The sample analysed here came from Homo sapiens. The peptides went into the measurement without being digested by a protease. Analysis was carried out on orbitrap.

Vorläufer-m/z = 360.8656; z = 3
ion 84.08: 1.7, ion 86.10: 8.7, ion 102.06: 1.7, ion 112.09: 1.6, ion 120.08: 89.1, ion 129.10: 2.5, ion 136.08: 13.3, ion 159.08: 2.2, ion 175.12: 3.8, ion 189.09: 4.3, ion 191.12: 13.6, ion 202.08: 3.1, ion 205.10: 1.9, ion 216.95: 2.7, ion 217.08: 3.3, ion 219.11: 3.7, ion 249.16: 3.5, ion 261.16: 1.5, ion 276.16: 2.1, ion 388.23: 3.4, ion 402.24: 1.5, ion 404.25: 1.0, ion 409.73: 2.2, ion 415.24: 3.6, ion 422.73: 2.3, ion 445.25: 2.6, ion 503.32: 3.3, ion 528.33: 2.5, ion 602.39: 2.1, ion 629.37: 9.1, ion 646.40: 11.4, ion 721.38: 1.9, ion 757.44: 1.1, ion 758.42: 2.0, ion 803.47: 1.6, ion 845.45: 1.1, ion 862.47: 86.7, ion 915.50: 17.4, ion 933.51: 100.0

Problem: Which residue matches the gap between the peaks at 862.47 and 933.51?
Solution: Gap: 71.04 | Match: alanine (A) | Residue mass: 71.04

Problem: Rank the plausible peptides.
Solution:
  FASETIRTR	99%

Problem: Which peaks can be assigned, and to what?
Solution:
86.10	imm(L/I)
102.06	imm(E)
112.09	imm(R-NH3)
120.08	imm(F)
159.08	int(AS)
175.12	y1
189.09	int(SE-CO)
191.12	a2
217.08	int(SE)
219.11	b2
276.16	y2
388.23	y6 2+
415.24	y3-NH3
422.73	y7-H2O 2+
528.33	y4-NH3
629.37	y5-NH3
646.40	y5
757.44	y6-H2O
758.42	y6-NH3
845.45	y7-NH3
862.47	y7
915.50	y8-H2O
933.51	y8